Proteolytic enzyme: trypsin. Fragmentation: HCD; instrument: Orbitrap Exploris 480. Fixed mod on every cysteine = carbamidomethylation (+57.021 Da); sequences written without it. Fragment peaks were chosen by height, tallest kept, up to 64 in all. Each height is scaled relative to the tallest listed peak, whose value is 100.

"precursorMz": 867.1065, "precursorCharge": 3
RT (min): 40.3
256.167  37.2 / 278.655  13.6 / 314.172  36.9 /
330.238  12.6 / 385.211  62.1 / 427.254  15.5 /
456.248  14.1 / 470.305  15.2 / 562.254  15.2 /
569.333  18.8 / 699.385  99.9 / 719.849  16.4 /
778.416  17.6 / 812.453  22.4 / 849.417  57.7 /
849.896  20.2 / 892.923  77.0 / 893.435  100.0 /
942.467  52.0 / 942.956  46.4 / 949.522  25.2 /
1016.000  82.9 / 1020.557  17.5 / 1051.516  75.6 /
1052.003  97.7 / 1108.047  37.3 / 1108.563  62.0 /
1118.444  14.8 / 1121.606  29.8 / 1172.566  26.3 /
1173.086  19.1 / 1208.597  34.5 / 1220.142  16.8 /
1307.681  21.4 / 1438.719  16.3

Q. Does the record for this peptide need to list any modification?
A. No, there is none to report.

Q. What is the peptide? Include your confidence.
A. ALAELAFVSCVMADTAHLPAEQVR
Assignment confidence: 99%
Close rivals: none in contention

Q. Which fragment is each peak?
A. 699.39 y6 | 1016.00 y18++ | 892.92 y16++ | 1051.52 y19++ | 385.21 b4 | 849.42 y15++ | 942.47 y17++ | 1108.05 y20++ | 256.17 b3 | 314.17 int(LAE) | 1121.61 y10 | 1172.57 y21++ | 949.52 y8 | 812.45 y7 | 1307.68 y12 | 569.33 b6 | 1020.56 y9 | 719.85 y13++ | 1438.72 y13 | 427.25 int(LAEL)

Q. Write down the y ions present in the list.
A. y6, y7, y8, y9, y10, y12, y13, y15, y16, y17, y18, y19, y20 and y21.

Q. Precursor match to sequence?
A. The theoretical value, m/z 867.1051, yields a relative error of +1.6 ppm.

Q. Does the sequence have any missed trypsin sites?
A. Zero missed sites.